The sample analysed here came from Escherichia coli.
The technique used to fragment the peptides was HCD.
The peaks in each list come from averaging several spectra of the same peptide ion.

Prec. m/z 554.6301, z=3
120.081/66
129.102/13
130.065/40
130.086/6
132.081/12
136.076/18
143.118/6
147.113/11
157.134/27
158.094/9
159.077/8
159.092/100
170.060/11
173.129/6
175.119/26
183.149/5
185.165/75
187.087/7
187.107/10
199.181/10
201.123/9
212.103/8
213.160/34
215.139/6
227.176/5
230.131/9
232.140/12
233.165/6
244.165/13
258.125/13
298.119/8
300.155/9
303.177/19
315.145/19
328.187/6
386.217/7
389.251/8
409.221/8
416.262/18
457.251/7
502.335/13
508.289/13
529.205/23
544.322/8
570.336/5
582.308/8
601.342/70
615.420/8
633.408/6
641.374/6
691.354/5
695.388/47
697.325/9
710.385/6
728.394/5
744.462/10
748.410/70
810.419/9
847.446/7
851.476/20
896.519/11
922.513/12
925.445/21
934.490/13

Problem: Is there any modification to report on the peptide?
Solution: No modification to report.

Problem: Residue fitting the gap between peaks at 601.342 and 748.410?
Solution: A gap of 147.068 fits phenylalanine (F), residue mass 147.068.

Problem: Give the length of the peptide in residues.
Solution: A total of 16 residues.

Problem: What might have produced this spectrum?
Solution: VIATGANTWFGQLAGR - 0.99

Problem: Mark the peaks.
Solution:
120.081,immonium F
158.094,y1-NH3
159.077,internal-TG
159.092,immonium W
175.119,y1
185.165,a2
213.160,b2
232.140,y2
303.177,y3
416.262,y4
544.322,y5
601.342,y6
710.385,b8-H2O
728.394,b8
748.410,y7
934.490,y8

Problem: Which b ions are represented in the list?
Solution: b2 and b8.

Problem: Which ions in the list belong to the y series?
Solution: y1, y2, y3, y4, y5, y6, y7 and y8.